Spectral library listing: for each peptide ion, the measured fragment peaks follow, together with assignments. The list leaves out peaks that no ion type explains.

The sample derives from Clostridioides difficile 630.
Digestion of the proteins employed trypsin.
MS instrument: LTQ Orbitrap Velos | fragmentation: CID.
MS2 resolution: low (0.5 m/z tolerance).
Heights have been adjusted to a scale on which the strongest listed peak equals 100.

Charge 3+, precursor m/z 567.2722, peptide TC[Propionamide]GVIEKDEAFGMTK
MZ:276.05; rel:6; id:b_2+
MZ:432.17; rel:4; id:b_4+
MZ:436.23; rel:2; id:y_4+
MZ:583.26; rel:5; id:y_5+
MZ:635.00; rel:19; id:y_11++
MZ:654.35; rel:4; id:y_6+
MZ:655.42; rel:2; id:y_6+ 13C
MZ:713.07; rel:100; id:y_13++
MZ:783.37; rel:3; id:y_7+
MZ:800.06; rel:13; id:y_14++
MZ:898.43; rel:4; id:y_8+
MZ:899.45; rel:1; id:y_8+ 13C
Chance of being right: 0.99